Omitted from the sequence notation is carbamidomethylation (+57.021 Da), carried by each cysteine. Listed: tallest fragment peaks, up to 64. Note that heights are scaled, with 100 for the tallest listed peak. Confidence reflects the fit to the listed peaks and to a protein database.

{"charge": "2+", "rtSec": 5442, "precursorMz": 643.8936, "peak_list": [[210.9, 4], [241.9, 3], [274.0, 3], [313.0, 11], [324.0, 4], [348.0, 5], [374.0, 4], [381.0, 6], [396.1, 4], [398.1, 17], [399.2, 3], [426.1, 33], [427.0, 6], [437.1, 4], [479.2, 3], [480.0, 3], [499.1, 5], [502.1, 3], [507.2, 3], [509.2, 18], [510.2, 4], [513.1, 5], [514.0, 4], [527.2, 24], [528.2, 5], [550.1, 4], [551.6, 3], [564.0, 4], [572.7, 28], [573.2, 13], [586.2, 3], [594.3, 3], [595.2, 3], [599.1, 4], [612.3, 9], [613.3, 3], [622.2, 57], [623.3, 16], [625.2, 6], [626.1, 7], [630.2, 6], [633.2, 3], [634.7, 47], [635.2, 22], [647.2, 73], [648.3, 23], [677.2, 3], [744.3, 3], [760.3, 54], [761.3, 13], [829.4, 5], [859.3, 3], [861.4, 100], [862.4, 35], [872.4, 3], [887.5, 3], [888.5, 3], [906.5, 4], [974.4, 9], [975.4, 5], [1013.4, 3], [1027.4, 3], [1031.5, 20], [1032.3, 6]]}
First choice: AALGLTLPLYVR (confident)
Modified residues: none; Theoretical neutral mass: 1285.7758 Da; Precursor mass error: -2.5 ppm; Bonds covered: 9 of 11; Neutral mass: 1285.773 Da; Order not fixed by the main ion series: V11-R12
Annotated peaks:
| m/z | ion |
|---|---|
| 274.0 | y(2) |
| 313.0 | b(4) |
| 398.1 | a(5) |
| 426.1 | b(5) |
| 427.0 | b(5) iso1 |
| 437.1 | y(3) |
| 509.2 | b(6)-H2O |
| 510.2 | b(6)-H2O iso1 |
| 527.2 | b(6) |
| 528.2 | b(6) iso1 |
| 550.1 | y(4) |
| 572.7 | y(10)++ |
| 612.3 | a(7) |
| 622.2 | b(7)-H2O |
| 623.3 | b(7)-H2O iso1 |
| 630.2 | y(5)-NH3 |
| 634.7 | p-H2O++ |
| 647.2 | y(5) |
| 648.3 | y(5) iso1 |
| 760.3 | y(6) |
| 761.3 | y(6) iso1 |
| 861.4 | y(7) |
| 862.4 | y(7) iso1 |
| 974.4 | y(8) |
| 975.4 | y(8) iso1 |
| 1031.5 | y(9) |
| 1032.3 | y(9) iso1 |

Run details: The sample comes from Rhizobium cf. leguminosarum. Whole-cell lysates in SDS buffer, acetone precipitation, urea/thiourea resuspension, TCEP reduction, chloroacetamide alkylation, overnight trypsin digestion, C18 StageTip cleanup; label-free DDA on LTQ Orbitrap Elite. Protein digestion was performed with trypsin. Fragmentation by CID; spectra measured on LTQ Orbitrap Elite. Fragments were measured at unit resolution, so match them within 0.5 m/z.